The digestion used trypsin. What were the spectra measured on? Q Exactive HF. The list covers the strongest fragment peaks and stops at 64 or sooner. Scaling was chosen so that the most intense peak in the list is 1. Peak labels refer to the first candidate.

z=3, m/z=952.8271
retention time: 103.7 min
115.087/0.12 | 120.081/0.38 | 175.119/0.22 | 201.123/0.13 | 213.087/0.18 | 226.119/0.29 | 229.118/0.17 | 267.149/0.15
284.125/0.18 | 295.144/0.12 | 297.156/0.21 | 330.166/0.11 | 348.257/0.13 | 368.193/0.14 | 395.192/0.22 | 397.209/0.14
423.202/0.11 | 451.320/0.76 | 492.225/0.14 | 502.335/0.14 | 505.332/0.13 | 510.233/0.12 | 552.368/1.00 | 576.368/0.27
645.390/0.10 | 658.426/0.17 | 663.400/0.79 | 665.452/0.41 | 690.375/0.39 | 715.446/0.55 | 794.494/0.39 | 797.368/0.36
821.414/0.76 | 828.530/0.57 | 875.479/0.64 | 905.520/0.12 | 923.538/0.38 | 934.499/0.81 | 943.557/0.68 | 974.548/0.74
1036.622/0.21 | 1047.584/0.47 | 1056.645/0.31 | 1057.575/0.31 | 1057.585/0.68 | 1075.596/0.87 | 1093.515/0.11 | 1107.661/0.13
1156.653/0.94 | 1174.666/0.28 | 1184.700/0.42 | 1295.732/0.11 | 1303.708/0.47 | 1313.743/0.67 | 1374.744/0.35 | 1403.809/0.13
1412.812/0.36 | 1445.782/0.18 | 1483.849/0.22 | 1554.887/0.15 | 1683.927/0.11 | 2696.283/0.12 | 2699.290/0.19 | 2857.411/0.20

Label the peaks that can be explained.
m/z 451.320: y1 +K[+304.2071]
m/z 552.368: y2 +T
m/z 665.452: y3 +L
m/z 794.494: y4 +E
m/z 923.538: y5 +E
m/z 1036.622: y6 +L
m/z 1107.661: y7 +A
m/z 1403.809: y10 +PQA
m/z 295.144: b2 +FF
m/z 423.202: b3 +Q
m/z 510.233: b4 +S
m/z 905.520: y5-H2O
m/z 492.225: b4-H2O
m/z 267.149: a2
m/z 284.125: internal-PDA
m/z 297.156: internal-PQA
m/z 368.193: internal-PQAA
m/z 397.209: internal-PDAL
m/z 120.081: Imm-F

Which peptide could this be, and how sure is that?
FFQSFPDALIDGDPQAALEELTK[+304.2071]
Confidence in the match: firm
Lower-ranked matches: none close

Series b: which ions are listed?
b2, b3 and b4.